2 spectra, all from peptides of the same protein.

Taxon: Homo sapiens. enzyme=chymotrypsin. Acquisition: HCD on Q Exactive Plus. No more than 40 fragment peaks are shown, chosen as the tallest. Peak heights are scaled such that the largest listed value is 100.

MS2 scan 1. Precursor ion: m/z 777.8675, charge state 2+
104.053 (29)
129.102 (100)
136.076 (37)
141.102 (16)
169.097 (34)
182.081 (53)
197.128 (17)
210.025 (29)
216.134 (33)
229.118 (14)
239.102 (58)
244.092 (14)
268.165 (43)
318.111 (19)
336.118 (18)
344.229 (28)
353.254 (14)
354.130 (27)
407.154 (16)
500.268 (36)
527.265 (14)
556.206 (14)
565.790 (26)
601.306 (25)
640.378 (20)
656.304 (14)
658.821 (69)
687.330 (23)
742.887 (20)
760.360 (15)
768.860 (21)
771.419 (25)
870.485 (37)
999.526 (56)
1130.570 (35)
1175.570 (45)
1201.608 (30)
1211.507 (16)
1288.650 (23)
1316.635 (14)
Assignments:
y1: 182.081
y2: 239.102
y3: 354.130
y5: 556.206
y12: 1211.507
b2: 216.134
b3: 344.229
b7: 640.378
b8: 771.419
b9: 870.485
b10: 999.526
b10++: 500.268
b11: 1130.570
b11++: 565.790
b12: 1201.608
b12++: 601.306
b13: 1316.635
b13++: 658.821
b14++: 687.330
y3-H2O: 336.118
y4-H2O: 407.154
precursor-H2O++: 768.860
internal-VE: 229.118
internal-ADG: 244.092
internal-MAD: 318.111
internal-PGAAMV: 527.265
imm(M): 104.053
imm(Y): 136.076
Candidate: KSKPGAAMVEMADGY (prob. 0.99)

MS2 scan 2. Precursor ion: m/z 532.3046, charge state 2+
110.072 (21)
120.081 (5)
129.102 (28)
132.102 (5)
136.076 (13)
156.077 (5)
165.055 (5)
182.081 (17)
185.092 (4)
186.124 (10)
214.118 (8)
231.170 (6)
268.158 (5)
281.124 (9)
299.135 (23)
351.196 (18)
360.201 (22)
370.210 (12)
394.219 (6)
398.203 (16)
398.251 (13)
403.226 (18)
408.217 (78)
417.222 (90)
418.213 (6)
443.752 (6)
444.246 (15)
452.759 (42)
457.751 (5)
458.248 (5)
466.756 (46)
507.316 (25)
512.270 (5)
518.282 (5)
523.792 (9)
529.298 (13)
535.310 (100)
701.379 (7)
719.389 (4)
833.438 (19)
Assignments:
y1: 132.102
y2: 231.170
y5: 529.298
b3: 398.251
b4: 535.310
b4++: 268.158
b6: 719.389
b6++: 360.201
b7: 833.438
b7++: 417.222
b8++: 466.756
y5-NH3: 512.270
b4-NH3: 518.282
b6-H2O: 701.379
b6-H2O++: 351.196
b7-H2O++: 408.217
b8-H2O++: 457.751
b8-NH3++: 458.248
a4: 507.316
precursor-NH3++: 523.792
internal-PS: 185.092
internal-NV-CO: 186.124
internal-NV: 214.118
internal-PSN-H2O: 281.124
internal-PSN: 299.135
internal-PSNV: 398.203
imm(H): 110.072
Candidate: RIQHPSNVL (prob. 0.99)

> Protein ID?
Heterogeneous nuclear ribonucleoprotein L (HNRNPL, P14866).

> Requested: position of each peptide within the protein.
KSKPGAAMVEMADGY (416-430), RIQHPSNVL (495-503).

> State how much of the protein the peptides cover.
Of the 589 residues in the protein, the peptides cover 24, or 4%.